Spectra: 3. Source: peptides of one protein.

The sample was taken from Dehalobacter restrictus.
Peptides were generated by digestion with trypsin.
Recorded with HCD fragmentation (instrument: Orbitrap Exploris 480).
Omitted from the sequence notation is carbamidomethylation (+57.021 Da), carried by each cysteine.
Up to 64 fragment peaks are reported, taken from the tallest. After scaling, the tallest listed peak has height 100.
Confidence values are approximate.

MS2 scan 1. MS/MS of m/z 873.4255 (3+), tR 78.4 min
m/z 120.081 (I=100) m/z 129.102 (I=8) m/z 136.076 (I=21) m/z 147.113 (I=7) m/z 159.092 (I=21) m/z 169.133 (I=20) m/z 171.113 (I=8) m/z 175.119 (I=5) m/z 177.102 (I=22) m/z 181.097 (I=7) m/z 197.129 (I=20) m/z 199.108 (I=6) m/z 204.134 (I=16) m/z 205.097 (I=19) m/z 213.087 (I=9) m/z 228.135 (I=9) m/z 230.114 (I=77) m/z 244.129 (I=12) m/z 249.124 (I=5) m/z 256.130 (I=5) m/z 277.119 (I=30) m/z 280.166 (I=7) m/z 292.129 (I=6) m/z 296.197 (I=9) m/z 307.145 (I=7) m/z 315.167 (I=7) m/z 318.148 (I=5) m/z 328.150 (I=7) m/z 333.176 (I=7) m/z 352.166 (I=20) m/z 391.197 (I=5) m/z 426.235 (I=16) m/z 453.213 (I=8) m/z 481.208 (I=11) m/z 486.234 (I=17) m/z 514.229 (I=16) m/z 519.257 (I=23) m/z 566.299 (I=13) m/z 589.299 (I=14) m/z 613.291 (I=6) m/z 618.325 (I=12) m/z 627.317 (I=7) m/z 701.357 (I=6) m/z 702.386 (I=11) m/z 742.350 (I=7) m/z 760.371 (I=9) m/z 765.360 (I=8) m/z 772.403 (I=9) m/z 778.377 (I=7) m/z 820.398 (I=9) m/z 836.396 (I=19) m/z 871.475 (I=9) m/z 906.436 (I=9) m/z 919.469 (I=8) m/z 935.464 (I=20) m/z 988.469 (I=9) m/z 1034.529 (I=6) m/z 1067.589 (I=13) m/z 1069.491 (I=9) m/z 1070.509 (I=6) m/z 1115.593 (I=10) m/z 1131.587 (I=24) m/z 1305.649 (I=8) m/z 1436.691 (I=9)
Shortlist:
#1 GFFEPTVQYIMSSPVVAM(ox)VWEGK | confident, 99%
Explained peaks:
m/z 120.081 (I=100) [Imm-F] m/z 129.102 (I=8) [y1-18] m/z 136.076 (I=21) [Imm-Y] m/z 147.113 (I=7) [y1] m/z 159.092 (I=21) [Imm-W] m/z 169.133 (I=20) [internal-PV-28] m/z 171.113 (I=8) [internal-VA] m/z 175.119 (I=5) [unassigned] m/z 177.102 (I=22) [a2] m/z 181.097 (I=7) [internal-PT-18] m/z 197.129 (I=20) [internal-PV] m/z 199.108 (I=6) [internal-PT] m/z 204.134 (I=16) [y2] m/z 205.097 (I=19) [b2] m/z 213.087 (I=9) [unassigned] m/z 228.135 (I=9) [internal-VQ] m/z 230.114 (I=77) [unassigned] m/z 244.129 (I=12) [unassigned] m/z 249.124 (I=5) [internal-FE-28] m/z 256.130 (I=5) [unassigned] m/z 277.119 (I=30) [internal-FE] m/z 280.166 (I=7) [unassigned] m/z 292.129 (I=6) [internal-QY] m/z 296.197 (I=9) [internal-PVV] m/z 307.145 (I=7) [unassigned] m/z 315.167 (I=7) [y3-18] m/z 318.148 (I=5) [internal-VAM(ox)] m/z 328.150 (I=7) [internal-EPT] m/z 333.176 (I=7) [y3] m/z 352.166 (I=20) [b3] m/z 391.197 (I=5) [internal-VQY] m/z 426.235 (I=16) [internal-PTVQ] m/z 453.213 (I=8) [a4] m/z 481.208 (I=11) [b4] m/z 486.234 (I=17) [unassigned] m/z 514.229 (I=16) [unassigned] m/z 519.257 (I=23) [y4] m/z 566.299 (I=13) [y10^2] m/z 589.299 (I=14) [internal-PTVQY] m/z 613.291 (I=6) [unassigned] m/z 618.325 (I=12) [y5] m/z 627.317 (I=7) [unassigned] m/z 701.357 (I=6) [y6-64] m/z 702.386 (I=11) [internal-PTVQYI] m/z 742.350 (I=7) [unassigned] m/z 760.371 (I=9) [b7-18] m/z 765.360 (I=8) [y6] m/z 772.403 (I=9) [y7-64] m/z 778.377 (I=7) [b7] m/z 820.398 (I=9) [unassigned] m/z 836.396 (I=19) [y7] m/z 871.475 (I=9) [unassigned] m/z 906.436 (I=9) [b8] m/z 919.469 (I=8) [unassigned] m/z 935.464 (I=20) [y8] m/z 988.469 (I=9) [unassigned] m/z 1034.529 (I=6) [y9] m/z 1067.589 (I=13) [y10-64] m/z 1069.491 (I=9) [b9] m/z 1070.509 (I=6) [unassigned] m/z 1115.593 (I=10) [unassigned] m/z 1131.587 (I=24) [y10] m/z 1305.649 (I=8) [y12] m/z 1436.691 (I=9) [y13]

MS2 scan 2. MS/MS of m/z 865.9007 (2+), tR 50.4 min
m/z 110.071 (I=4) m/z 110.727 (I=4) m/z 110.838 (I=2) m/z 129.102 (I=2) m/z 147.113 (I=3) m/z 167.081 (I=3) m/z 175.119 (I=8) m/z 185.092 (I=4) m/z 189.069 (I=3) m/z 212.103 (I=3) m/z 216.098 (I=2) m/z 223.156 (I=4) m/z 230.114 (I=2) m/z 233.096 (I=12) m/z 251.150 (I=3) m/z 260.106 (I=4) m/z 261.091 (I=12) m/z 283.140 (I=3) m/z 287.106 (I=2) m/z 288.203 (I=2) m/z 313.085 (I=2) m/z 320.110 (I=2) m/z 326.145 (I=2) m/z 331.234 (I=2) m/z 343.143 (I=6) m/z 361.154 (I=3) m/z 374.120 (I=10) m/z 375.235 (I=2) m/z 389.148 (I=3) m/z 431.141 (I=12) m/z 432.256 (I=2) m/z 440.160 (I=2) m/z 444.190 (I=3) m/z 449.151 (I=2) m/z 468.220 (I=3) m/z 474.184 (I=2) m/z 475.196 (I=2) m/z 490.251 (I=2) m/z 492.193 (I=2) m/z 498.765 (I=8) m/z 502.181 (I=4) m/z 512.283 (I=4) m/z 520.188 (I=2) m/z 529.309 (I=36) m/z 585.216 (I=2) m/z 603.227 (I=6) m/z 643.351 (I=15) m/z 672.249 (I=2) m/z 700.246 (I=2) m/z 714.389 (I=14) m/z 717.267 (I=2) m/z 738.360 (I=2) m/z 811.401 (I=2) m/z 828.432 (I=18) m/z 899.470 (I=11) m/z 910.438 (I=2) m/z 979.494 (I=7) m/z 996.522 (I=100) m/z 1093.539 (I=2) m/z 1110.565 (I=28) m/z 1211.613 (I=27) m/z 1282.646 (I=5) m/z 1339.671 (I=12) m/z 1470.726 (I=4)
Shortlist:
#1 EMMGATNPANANPGSIR | confident, 99%
Explained peaks:
m/z 110.071 (I=4) [unassigned] m/z 110.727 (I=4) [unassigned] m/z 110.838 (I=2) [unassigned] m/z 129.102 (I=2) [unassigned] m/z 147.113 (I=3) [unassigned] m/z 167.081 (I=3) [unassigned] m/z 175.119 (I=8) [y1] m/z 185.092 (I=4) [unassigned] m/z 189.069 (I=3) [internal-MG] m/z 212.103 (I=3) [internal-NP] m/z 216.098 (I=2) [internal-TN] m/z 223.156 (I=4) [unassigned] m/z 230.114 (I=2) [internal-GAT] m/z 233.096 (I=12) [a2] m/z 251.150 (I=3) [unassigned] m/z 260.106 (I=4) [internal-MGA] m/z 261.091 (I=12) [b2] m/z 283.140 (I=3) [internal-NPA] m/z 287.106 (I=2) [unassigned] m/z 288.203 (I=2) [y2] m/z 313.085 (I=2) [unassigned] m/z 320.110 (I=2) [internal-MMG] m/z 326.145 (I=2) [unassigned] m/z 331.234 (I=2) [unassigned] m/z 343.143 (I=6) [unassigned] m/z 361.154 (I=3) [internal-MGAT] m/z 374.120 (I=10) [b3-18] m/z 375.235 (I=2) [y3] m/z 389.148 (I=3) [unassigned] m/z 431.141 (I=12) [b4-18] m/z 432.256 (I=2) [y4] m/z 440.160 (I=2) [unassigned] m/z 444.190 (I=3) [unassigned] m/z 449.151 (I=2) [b4] m/z 468.220 (I=3) [internal-PANAN] m/z 474.184 (I=2) [unassigned] m/z 475.196 (I=2) [unassigned] m/z 490.251 (I=2) [y10-17^2] m/z 492.193 (I=2) [a5] m/z 498.765 (I=8) [y10^2] m/z 502.181 (I=4) [b5-18] m/z 512.283 (I=4) [y5-17] m/z 520.188 (I=2) [b5] m/z 529.309 (I=36) [y5] m/z 585.216 (I=2) [unassigned] m/z 603.227 (I=6) [b6-18] m/z 643.351 (I=15) [y6] m/z 672.249 (I=2) [unassigned] m/z 700.246 (I=2) [unassigned] m/z 714.389 (I=14) [y7] m/z 717.267 (I=2) [b7-18] m/z 738.360 (I=2) [unassigned] m/z 811.401 (I=2) [y8-17] m/z 828.432 (I=18) [y8] m/z 899.470 (I=11) [y9] m/z 910.438 (I=2) [unassigned] m/z 979.494 (I=7) [y10-17] m/z 996.522 (I=100) [y10] m/z 1093.539 (I=2) [y11-17] m/z 1110.565 (I=28) [y11] m/z 1211.613 (I=27) [y12] m/z 1282.646 (I=5) [y13] m/z 1339.671 (I=12) [y14] m/z 1470.726 (I=4) [unassigned]

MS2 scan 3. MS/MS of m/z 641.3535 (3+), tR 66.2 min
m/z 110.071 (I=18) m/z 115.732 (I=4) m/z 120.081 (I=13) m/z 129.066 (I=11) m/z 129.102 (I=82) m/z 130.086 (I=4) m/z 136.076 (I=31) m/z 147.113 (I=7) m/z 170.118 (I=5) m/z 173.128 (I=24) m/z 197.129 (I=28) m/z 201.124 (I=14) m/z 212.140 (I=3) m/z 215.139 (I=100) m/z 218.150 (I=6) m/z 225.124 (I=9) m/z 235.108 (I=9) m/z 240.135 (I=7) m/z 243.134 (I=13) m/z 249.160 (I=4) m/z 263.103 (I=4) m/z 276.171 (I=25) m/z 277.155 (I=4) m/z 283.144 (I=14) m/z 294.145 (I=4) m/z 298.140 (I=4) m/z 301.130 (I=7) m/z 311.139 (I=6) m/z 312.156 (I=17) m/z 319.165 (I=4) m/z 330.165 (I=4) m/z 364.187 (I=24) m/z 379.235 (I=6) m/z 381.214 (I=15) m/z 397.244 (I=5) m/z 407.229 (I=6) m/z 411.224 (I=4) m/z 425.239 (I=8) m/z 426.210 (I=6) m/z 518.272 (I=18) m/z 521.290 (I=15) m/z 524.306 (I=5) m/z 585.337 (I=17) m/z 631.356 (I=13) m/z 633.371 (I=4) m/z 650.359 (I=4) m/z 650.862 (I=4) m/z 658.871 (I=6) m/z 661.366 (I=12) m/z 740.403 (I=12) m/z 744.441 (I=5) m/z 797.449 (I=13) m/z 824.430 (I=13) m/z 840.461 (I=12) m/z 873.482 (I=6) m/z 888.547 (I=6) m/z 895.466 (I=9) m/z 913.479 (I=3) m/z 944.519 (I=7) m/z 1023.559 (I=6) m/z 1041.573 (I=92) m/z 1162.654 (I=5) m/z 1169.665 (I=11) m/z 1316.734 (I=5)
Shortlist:
#1 EISLYFKPAEILHYAK | confident, 99%
Explained peaks:
m/z 110.071 (I=18) [Imm-H] m/z 115.732 (I=4) [unassigned] m/z 120.081 (I=13) [Imm-F] m/z 129.066 (I=11) [unassigned] m/z 129.102 (I=82) [y1-18] m/z 130.086 (I=4) [y1-17] m/z 136.076 (I=31) [Imm-Y] m/z 147.113 (I=7) [y1] m/z 170.118 (I=5) [unassigned] m/z 173.128 (I=24) [unassigned] m/z 197.129 (I=28) [unassigned] m/z 201.124 (I=14) [y2-17] m/z 212.140 (I=3) [unassigned] m/z 215.139 (I=100) [a2] m/z 218.150 (I=6) [y2] m/z 225.124 (I=9) [b2-18] m/z 235.108 (I=9) [internal-YA] m/z 240.135 (I=7) [unassigned] m/z 243.134 (I=13) [b2] m/z 249.160 (I=4) [internal-LY-28] m/z 263.103 (I=4) [unassigned] m/z 276.171 (I=25) [internal-FK] m/z 277.155 (I=4) [internal-LY] m/z 283.144 (I=14) [internal-YF-28] m/z 294.145 (I=4) [unassigned] m/z 298.140 (I=4) [internal-PAE] m/z 301.130 (I=7) [internal-HY] m/z 311.139 (I=6) [internal-YF] m/z 312.156 (I=17) [b3-18] m/z 319.165 (I=4) [unassigned] m/z 330.165 (I=4) [b3] m/z 364.187 (I=24) [y3-17] m/z 379.235 (I=6) [unassigned] m/z 381.214 (I=15) [y3] m/z 397.244 (I=5) [unassigned] m/z 407.229 (I=6) [unassigned] m/z 411.224 (I=4) [internal-PAEI] m/z 425.239 (I=8) [b4-18] m/z 426.210 (I=6) [unassigned] m/z 518.272 (I=18) [y4] m/z 521.290 (I=15) [y9^2] m/z 524.306 (I=5) [internal-PAEIL] m/z 585.337 (I=17) [y10^2] m/z 631.356 (I=13) [y5] m/z 633.371 (I=4) [unassigned] m/z 650.359 (I=4) [y11-17^2] m/z 650.862 (I=4) [y11-17^2 M+1] m/z 658.871 (I=6) [y11^2] m/z 661.366 (I=12) [internal-PAEILH] m/z 740.403 (I=12) [y12^2] m/z 744.441 (I=5) [y6] m/z 797.449 (I=13) [unassigned] m/z 824.430 (I=13) [unassigned] m/z 840.461 (I=12) [y14^2] m/z 873.482 (I=6) [y7] m/z 888.547 (I=6) [unassigned] m/z 895.466 (I=9) [unassigned] m/z 913.479 (I=3) [unassigned] m/z 944.519 (I=7) [y8] m/z 1023.559 (I=6) [y9-18] m/z 1041.573 (I=92) [y9] m/z 1162.654 (I=5) [unassigned] m/z 1169.665 (I=11) [y10] m/z 1316.734 (I=5) [y11]

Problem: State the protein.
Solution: Nucleoside diphosphate kinase (ndk, A0A857DFB3).

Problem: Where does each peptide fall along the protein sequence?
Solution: GFFEPTVQYIMSSPVVAMVWEGK (56-78), EMMGATNPANANPGSIR (86-102), EISLYFKPAEILHYAK (126-141).

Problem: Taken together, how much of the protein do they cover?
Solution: 56/149 residues (38%).